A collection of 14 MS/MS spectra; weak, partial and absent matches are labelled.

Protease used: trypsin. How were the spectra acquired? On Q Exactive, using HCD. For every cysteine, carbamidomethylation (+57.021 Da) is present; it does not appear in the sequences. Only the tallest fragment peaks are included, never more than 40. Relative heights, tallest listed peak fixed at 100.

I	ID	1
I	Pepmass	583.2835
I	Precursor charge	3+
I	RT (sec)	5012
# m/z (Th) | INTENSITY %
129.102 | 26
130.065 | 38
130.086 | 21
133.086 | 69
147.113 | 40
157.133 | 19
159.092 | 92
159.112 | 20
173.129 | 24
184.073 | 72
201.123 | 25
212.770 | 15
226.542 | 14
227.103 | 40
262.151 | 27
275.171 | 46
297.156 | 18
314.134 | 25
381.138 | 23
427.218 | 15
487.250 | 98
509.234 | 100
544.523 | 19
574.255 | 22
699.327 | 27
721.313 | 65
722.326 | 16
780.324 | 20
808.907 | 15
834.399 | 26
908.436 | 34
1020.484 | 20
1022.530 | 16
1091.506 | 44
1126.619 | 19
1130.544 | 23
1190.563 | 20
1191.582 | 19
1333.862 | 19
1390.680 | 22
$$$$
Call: MPESLVAWLPDPDGAK and a sodium ion in place of a proton (+21.982 Da), position not fixed by the fragments [strong, 90%]
Assignments: 147.113 is y1 | 275.171 is y3 | 509.234 is y5 | 721.313 is y7 | 834.399 is y8 | 1020.484 is y9 | 1091.506 is y10 | 1190.563 is y11 | 1390.680 is y13 | 808.907 is y15++ | 129.102 is y1-H2O | 130.086 is y1-NH3 | 201.123 is y2-NH3 | 227.103 is internal-PE | 314.134 is internal-PES | 427.218 is internal-PESL | 159.092 is W immonium

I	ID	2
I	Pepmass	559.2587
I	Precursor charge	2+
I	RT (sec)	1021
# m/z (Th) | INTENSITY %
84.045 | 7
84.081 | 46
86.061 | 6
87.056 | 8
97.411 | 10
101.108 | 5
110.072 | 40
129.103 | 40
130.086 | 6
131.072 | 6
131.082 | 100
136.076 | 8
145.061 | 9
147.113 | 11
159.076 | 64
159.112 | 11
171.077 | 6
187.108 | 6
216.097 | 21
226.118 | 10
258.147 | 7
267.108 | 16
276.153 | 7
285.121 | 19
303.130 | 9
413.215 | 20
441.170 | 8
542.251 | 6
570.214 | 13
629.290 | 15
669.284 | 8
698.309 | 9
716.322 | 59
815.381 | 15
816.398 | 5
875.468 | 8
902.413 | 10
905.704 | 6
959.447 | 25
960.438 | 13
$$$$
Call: SAGSVSSEHEK [very strong, 99%]
Mods: none
Precursor error: -1.7 ppm
Share of listed intensity explained: 85%
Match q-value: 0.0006
Specificity: one end was not made by the enzyme
Residues whose order the peaks leave open: S1-A2
Assignments: 147.113 is y1 | 276.153 is y2 | 413.215 is y3 | 542.251 is y4 | 629.290 is y5 | 716.322 is y6 | 815.381 is y7 | 902.413 is y8 | 959.447 is y9 | 159.076 is b2 | 216.097 is b3 | 303.130 is b4 | 129.103 is y1-H2O | 130.086 is y1-NH3 | 258.147 is y2-H2O | 698.309 is y6-H2O | 285.121 is b4-H2O | 131.082 is a2 | 145.061 is internal-GS | 159.112 is internal-SV-CO | 187.108 is internal-SV | 267.108 is internal-EH | 441.170 is internal-SSEH | 84.045 is E-H2O immonium | 84.081 is K-NH3 immonium | 101.108 is K immonium | 110.072 is H immonium

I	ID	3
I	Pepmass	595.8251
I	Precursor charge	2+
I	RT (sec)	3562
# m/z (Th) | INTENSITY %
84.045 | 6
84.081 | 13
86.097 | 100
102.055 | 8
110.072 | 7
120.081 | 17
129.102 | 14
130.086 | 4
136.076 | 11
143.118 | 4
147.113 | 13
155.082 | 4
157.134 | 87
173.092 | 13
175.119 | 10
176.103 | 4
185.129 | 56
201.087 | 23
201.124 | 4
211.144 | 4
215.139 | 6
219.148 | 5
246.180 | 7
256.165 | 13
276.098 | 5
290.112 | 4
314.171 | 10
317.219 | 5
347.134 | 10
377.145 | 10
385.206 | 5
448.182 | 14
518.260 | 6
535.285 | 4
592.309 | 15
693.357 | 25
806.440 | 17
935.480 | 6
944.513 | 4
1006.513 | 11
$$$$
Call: ALAELTGW[Dioxidation]AVK [strong, 90%]
Mods: dioxidation on W8
Precursor error: +1.1 ppm
Share of listed intensity explained: 87%
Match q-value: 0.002
Residues whose order the peaks leave open: A1-L2
Assignments: 147.113 is y1 | 246.180 is y2 | 317.219 is y3 | 535.285 is y4 | 592.309 is y5 | 693.357 is y6 | 806.440 is y7 | 935.480 is y8 | 1006.513 is y9 | 185.129 is b2 | 256.165 is b3 | 385.206 is b4 | 129.102 is y1-H2O | 130.086 is y1-NH3 | 518.260 is y4-NH3 | 157.134 is a2 | 173.092 is internal-AE-CO | 201.087 is internal-AE | 215.139 is internal-LT | 276.098 is internal-GW[Dioxidation] | 290.112 is internal-W[Dioxidation]A | 314.171 is internal-LAE | 347.134 is internal-GW[Dioxidation]A | 377.145 is internal-TGW[Dioxidation] | 448.182 is internal-TGW[Dioxidation]A | 84.045 is E-H2O immonium | 84.081 is K-NH3 immonium | 86.097 is L/I immonium | 102.055 is E immonium

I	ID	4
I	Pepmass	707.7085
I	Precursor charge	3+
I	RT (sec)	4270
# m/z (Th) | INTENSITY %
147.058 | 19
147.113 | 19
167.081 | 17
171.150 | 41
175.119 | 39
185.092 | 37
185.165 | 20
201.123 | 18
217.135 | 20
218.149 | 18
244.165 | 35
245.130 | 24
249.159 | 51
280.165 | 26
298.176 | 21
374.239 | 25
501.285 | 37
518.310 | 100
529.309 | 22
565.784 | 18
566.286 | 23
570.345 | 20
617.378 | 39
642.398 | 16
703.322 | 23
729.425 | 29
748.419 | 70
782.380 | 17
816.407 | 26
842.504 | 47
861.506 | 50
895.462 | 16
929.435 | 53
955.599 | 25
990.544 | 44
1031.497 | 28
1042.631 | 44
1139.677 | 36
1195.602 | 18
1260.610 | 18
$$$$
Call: VRNEM[Oxidation]GLTNVEIMVPFVR as its M+1 isotope [very strong, 99%]
Mods: oxidation on M5
Share of listed intensity explained: 41%
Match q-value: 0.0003
Residues whose order the peaks leave open: V1-G6, T8-N9, P15-V17
Assignments: 175.119 is y1 | 518.310 is y4 | 617.378 is y5 | 748.419 is y6 | 861.506 is y7 | 990.544 is y8 | 703.322 is b6 | 816.407 is b7 | 1031.497 is b9 | 565.784 is b10++ | 501.285 is y4-NH3 | 1195.602 is b11-CH4SO | 566.286 is b10++ 13C

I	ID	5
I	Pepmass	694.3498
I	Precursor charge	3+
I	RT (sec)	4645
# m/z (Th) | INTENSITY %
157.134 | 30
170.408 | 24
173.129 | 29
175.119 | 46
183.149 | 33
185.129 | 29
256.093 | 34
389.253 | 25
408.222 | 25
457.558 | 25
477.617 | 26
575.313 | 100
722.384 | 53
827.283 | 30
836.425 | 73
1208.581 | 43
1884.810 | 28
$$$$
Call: IAATWSPLGTDMNFGEITR as its M+1 isotope [strong, 90%]
Mods: none
Share of listed intensity explained: 55%
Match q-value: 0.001
Residues whose order the peaks leave open: I1-A2, A3-M12, G15-E16, I17-T18
Assignments: 175.119 is y1 | 389.253 is y3 | 575.313 is y5 | 722.384 is y6 | 836.425 is y7 | 185.129 is b2 | 157.134 is a2

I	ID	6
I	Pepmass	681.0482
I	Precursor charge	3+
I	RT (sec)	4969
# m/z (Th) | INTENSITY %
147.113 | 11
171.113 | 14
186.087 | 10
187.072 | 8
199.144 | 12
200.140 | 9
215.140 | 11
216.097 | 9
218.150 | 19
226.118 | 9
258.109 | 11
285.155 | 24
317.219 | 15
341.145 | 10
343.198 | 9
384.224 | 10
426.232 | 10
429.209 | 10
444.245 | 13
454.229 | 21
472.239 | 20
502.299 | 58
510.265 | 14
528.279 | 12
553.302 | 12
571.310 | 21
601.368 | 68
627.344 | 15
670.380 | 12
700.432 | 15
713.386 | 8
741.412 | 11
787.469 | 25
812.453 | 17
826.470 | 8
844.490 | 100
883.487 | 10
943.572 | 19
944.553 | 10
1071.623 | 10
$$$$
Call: unidentified

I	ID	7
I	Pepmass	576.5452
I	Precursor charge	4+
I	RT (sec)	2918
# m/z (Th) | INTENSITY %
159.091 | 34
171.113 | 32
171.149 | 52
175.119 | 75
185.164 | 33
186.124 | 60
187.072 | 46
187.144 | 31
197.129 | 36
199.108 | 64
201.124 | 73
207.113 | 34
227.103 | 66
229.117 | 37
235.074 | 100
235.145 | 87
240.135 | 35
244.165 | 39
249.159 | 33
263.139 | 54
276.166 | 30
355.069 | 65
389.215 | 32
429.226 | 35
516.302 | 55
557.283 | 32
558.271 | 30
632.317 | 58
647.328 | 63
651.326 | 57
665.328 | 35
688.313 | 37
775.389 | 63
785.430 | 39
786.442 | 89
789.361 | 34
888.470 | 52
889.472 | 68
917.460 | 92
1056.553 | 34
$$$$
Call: KELSDDTKPESVIVEGGKWQG as its M+1 isotope [strong, 90%]
Mods: none
Share of listed intensity explained: 20%
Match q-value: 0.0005
Residues whose order the peaks leave open: K1-D6, P9-V12, I13-E15, G16-G21
Assignments: 632.317 is y6 | 688.313 is b6 | 789.361 is b7 | 917.460 is b8 | 665.328 is b12++ | 187.072 is y2-NH3 | 558.271 is y5-NH3 | 240.135 is b2-H2O | 159.091 is W immonium

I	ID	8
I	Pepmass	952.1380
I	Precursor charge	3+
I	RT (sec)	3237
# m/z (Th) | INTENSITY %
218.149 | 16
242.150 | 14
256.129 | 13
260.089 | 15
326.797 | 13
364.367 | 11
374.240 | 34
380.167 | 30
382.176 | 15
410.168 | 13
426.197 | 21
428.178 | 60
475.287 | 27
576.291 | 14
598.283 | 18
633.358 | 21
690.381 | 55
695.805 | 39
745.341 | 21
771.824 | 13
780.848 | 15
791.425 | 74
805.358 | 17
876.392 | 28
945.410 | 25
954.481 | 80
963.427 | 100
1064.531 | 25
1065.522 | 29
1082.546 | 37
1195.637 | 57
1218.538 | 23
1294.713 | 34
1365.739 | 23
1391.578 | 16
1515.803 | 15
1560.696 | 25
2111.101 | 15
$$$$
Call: GHGQPVSNAN[Deamidated]PASGDVAVLQYTGGTTGVAK [weak, 60%]; GHGQPVSN[Deamidated]ANPASGDVAVLQYTGGTTGVAK [very weak, 35%]
The peaks do not settle the modification site.
Assignments, taking the likeliest candidate: 218.149 is y2 | 374.240 is y4 | 475.287 is y5 | 633.358 is y7 | 690.381 is y8 | 791.425 is y9 | 954.481 is y10 | 1082.546 is y11 | 1195.637 is y12 | 1294.713 is y13 | 1365.739 is y14 | 380.167 is b4 | 576.291 is b6 | 963.427 is b10 | 1218.538 is b13 | 695.805 is b15++ | 745.341 is b16++ | 1560.696 is b17 | 780.848 is b17++ | 1064.531 is y11-H2O | 1065.522 is y11-NH3 | 945.410 is b10-H2O | 242.150 is internal-LQ | 256.129 is internal-PAS | 260.089 is internal-SGD | 428.178 is internal-PASGD

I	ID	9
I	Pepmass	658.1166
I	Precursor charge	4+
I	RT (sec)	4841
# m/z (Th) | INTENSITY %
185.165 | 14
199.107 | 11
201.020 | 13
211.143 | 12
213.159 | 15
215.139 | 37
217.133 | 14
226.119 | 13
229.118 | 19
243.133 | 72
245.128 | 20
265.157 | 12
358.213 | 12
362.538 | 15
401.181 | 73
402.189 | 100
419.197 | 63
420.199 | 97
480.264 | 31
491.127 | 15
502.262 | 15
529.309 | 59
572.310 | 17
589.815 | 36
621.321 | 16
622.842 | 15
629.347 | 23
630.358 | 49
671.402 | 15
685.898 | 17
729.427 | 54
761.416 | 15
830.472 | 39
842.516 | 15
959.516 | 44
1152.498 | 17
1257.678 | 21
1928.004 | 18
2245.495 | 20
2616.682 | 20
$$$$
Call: IPFLQSDKVDLILANMTVTPERK as its M+1 isotope [strong, 90%]
Mods: none
Share of listed intensity explained: 22%
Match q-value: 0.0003
Residues whose order the peaks leave open: I1-P2, L4-D10, L11-M16, P20-K23
Assignments: 529.309 is y4 | 265.157 is y4++ | 630.358 is y5 | 729.427 is y6 | 830.472 is y7 | 211.143 is b2 | 358.213 is b3 | 572.310 is b10++

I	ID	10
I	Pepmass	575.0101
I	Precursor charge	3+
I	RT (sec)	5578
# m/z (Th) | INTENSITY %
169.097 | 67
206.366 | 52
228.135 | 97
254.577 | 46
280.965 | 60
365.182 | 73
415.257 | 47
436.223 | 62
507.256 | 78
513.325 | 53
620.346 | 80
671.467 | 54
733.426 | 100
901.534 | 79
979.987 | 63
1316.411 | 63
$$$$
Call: VTILNLAPPAIIAAW[Dioxidation]K [weak, 40%]
Assignments: 365.182 is y2 | 436.223 is y3 | 507.256 is y4 | 620.346 is y5 | 733.426 is y6 | 169.097 is internal-AP | 228.135 is internal-LN

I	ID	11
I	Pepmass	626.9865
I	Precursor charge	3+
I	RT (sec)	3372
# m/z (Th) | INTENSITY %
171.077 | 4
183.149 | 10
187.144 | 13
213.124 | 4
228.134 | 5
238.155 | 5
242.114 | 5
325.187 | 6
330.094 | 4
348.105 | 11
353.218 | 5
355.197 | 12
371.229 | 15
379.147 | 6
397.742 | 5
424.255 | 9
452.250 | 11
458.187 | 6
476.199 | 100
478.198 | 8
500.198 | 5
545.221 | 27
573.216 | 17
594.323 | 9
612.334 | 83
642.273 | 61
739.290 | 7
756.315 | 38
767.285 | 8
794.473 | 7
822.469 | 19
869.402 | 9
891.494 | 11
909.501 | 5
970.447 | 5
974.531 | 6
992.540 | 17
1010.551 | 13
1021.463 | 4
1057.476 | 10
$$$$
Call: EAPGQAASEKSLYQSRR as its M+1 isotope [weak, 60%]
Assignments: 355.197 is y5++ | 822.469 is y6 | 909.501 is y7 | 891.494 is y7-H2O

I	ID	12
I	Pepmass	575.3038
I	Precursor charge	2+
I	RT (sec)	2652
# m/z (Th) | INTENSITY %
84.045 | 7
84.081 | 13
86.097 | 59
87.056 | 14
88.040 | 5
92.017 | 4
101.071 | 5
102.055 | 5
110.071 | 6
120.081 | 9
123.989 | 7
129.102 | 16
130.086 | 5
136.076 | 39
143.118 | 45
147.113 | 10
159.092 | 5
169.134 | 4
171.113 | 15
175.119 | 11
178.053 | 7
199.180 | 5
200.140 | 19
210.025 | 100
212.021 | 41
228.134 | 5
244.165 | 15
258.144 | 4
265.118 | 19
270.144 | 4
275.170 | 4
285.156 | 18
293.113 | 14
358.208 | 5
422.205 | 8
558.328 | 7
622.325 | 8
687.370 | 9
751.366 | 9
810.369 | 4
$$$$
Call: GINIESIM[Oxidation]QK as its M+1 isotope [very strong, 99%]
Mods: oxidation on M8
Share of listed intensity explained: 45%
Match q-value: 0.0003
Residues whose order the peaks leave open: G1-I2, S6-I7
Assignments: 147.113 is y1 | 275.170 is y2 | 422.205 is y3 | 622.325 is y5 | 751.366 is y6 | 171.113 is b2 | 285.156 is b3 | 129.102 is y1-H2O | 130.086 is y1-NH3 | 258.144 is y2-NH3 | 358.208 is y3-CH4SO | 558.328 is y5-CH4SO | 687.370 is y6-CH4SO | 143.118 is a2 | 84.045 is E-H2O immonium | 84.081 is K-NH3 immonium | 86.097 is L/I immonium | 87.056 is N immonium | 101.071 is Q immonium | 102.055 is E immonium

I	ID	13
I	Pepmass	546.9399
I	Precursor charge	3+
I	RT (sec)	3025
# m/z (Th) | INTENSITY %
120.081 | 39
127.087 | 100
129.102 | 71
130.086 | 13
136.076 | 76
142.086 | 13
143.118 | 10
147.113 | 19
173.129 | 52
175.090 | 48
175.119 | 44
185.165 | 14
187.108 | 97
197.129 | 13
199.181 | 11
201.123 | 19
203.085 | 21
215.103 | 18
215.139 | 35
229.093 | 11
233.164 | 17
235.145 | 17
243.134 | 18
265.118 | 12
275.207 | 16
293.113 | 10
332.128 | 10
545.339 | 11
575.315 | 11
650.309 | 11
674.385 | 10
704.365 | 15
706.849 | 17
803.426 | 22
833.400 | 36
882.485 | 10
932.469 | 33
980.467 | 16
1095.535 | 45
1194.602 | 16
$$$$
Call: not identified

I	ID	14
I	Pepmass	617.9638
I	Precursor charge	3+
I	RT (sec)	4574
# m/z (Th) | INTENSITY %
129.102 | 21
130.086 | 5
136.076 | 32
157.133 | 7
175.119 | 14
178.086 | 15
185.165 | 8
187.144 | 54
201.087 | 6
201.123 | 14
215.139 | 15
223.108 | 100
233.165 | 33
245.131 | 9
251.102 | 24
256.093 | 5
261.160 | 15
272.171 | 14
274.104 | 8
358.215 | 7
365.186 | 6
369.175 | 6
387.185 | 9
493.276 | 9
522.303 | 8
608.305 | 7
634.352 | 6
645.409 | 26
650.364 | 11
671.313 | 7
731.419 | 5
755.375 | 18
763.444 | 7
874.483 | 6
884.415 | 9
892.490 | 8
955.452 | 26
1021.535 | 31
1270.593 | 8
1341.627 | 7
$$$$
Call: SYFLASDIAEFDKW[Dioxidation]K [strong, 90%]
Mods: dioxidation on W14
Precursor error: -1.7 ppm
Share of listed intensity explained: 57%
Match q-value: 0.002
Residues whose order the peaks leave open: S1-Y2, F3-L4, S6-I8, W14-K15
Assignments: 365.186 is y2 | 493.276 is y3 | 608.305 is y4 | 755.375 is y5 | 884.415 is y6 | 955.452 is y7 | 1270.593 is y10 | 1341.627 is y11 | 671.313 is y11++ | 251.102 is b2 | 129.102 is y1-H2O | 130.086 is y1-NH3 | 223.108 is a2 | 201.087 is internal-AE | 233.165 is internal-FL-CO | 256.093 is internal-ASD-H2O | 261.160 is internal-FL | 274.104 is internal-ASD | 387.185 is internal-LASD | 136.076 is Y immonium